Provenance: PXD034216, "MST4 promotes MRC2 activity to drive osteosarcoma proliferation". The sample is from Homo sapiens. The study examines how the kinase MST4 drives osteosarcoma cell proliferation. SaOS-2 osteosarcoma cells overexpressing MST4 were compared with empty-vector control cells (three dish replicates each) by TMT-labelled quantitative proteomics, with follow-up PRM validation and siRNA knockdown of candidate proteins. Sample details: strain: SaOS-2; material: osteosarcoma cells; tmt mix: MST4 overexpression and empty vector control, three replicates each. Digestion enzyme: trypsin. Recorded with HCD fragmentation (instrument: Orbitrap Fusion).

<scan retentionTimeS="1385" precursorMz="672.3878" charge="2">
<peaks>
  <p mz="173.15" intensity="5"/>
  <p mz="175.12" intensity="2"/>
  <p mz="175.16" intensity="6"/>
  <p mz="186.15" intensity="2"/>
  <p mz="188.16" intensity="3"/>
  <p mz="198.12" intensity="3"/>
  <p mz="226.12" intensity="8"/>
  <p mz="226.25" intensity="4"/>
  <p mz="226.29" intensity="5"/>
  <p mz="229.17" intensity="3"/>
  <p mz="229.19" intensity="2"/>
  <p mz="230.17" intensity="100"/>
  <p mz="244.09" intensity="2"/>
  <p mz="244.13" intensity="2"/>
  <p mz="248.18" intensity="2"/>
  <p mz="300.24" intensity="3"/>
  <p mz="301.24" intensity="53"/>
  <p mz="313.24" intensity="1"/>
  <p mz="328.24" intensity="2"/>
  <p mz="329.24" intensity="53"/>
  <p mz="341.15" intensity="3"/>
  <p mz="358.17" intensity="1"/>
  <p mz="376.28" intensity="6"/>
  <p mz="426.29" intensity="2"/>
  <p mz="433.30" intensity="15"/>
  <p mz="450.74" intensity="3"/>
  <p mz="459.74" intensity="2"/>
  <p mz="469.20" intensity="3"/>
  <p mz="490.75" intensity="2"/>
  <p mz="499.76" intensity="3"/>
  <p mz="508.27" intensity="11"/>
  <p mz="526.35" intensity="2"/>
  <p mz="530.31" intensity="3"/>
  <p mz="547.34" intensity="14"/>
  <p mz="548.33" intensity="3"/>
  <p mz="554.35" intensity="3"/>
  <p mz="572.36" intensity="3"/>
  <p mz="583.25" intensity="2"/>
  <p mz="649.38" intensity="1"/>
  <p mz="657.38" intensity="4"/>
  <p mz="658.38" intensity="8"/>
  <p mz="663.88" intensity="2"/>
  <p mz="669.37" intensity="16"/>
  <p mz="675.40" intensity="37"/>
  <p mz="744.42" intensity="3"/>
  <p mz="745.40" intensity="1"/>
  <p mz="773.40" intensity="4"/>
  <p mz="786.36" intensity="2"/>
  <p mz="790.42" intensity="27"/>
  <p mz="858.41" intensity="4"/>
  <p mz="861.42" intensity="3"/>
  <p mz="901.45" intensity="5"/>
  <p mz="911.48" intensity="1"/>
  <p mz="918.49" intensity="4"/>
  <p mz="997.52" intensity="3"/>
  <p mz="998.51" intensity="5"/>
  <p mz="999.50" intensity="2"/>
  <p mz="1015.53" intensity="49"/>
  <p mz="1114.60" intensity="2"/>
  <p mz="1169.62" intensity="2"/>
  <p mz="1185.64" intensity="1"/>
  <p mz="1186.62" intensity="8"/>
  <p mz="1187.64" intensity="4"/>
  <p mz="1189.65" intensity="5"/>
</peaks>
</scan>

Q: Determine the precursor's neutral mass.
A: Result 1342.761 Da; calc: (m/z − 1.00728) × 2.

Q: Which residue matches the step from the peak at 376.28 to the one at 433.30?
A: The separation is 57.02, consistent with glycine (G) at residue mass 57.02.

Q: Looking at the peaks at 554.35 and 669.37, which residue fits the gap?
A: Observed 115.02, residue mass 115.03, matched to asparagine (N) with deamidation.

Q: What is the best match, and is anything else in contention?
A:
  [TMT6plex]-VPQN[Deamidated]QNGK[TMT6plex] [very strong, 99%]

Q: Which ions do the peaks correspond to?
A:
  198.12 int(PQ-CO)
  226.12 int(PQ)
  230.17 whole tag
  244.09 int(QN[Deamidated])
  301.24 a1
  329.24 b1
  341.15 int(PQN[Deamidated])
  376.28 y1
  426.29 b2
  433.30 y2
  459.74 y6 2+
  469.20 int(PQN[Deamidated]Q)
  499.76 y7-NH3 2+
  508.27 y7 2+
  526.35 a3
  530.31 y3-NH3
  547.34 y3
  554.35 b3
  583.25 int(PQN[Deamidated]QN)
  657.38 y4-H2O
  658.38 y4-NH3
  663.88 parent-NH3 2+
  669.37 b4
  675.40 y4
  773.40 y5-NH3
  790.42 y5
  901.45 y6-NH3
  911.48 b6
  918.49 y6
  998.51 y7-NH3
  1015.53 y7

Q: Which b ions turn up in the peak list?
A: b1, b2, b3, b4 and b6.